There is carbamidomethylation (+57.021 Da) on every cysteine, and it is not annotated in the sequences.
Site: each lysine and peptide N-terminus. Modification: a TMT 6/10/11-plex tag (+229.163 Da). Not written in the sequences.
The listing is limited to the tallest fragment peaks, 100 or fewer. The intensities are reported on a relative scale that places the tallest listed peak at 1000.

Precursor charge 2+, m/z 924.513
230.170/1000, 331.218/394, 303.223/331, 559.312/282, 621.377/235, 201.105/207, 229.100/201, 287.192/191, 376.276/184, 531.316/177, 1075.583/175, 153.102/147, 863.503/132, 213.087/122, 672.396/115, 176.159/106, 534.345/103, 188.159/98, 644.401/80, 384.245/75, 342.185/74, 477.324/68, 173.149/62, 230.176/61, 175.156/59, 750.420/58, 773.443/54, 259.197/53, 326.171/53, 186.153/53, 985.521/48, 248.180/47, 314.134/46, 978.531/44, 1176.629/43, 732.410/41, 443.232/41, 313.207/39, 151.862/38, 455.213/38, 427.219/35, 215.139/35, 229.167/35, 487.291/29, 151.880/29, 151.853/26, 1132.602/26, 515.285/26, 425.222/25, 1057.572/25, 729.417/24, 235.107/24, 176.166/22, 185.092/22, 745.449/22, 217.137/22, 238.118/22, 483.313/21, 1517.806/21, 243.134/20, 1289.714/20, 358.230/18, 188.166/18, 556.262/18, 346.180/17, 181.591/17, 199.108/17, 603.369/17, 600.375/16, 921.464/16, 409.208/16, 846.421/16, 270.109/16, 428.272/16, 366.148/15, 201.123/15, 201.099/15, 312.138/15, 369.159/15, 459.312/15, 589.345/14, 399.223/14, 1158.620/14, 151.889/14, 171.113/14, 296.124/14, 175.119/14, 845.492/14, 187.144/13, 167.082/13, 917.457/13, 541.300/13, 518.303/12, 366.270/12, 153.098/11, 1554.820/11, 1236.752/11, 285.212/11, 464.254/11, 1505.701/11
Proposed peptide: TPMITPDLESGTK, firm, 99%
Modifications: only the fixed ones; Elemental formula: C75[13C]8H140N16[15N]2O26S; Cleavages seen: 12 of 12; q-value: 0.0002; Taxon: Rattus norvegicus; Neutral mass: 1847.011 Da
Fragment ions: whole tag 230.170, b1 331.218, a1 303.223, b3 559.312, y4 621.377, internal-PM-28 201.105, internal-PM 229.100, y1 376.276, a3 531.316, y8 1075.583, y6 863.503, internal-PD 213.087, b4 672.396, y3 534.345, a4 644.401, internal-PMI 342.185, y2 477.324, y5 750.420, b5 773.443, internal-PDL 326.171, b7 985.521, internal-TPD 314.134, y7 978.531, y9 1176.629, y5-18 732.410, internal-PMIT 443.232, internal-PDLE 455.213, internal-ITPD 427.219, internal-IT 215.139, y8-18 1057.572, internal-PD-28 185.092, a5 745.449, y12 1517.806, internal-LE 243.134, y10 1289.714, internal-MIT 346.180, internal-TP 199.108, y4-18 603.369, b2 428.272, y2-18 459.312, y9-18 1158.620, internal-TP-28 171.113, internal-TPD-18 296.124, y6-18 845.492, internal-IT-28 187.144, b3-18 541.300

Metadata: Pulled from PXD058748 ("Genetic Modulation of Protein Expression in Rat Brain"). The sample was prepared from Rattus norvegicus. Sample conditions: material: whole brain. Proteins were proteolysed with trypsin. Note that the data were acquired on Orbitrap Fusion with HCD fragmentation.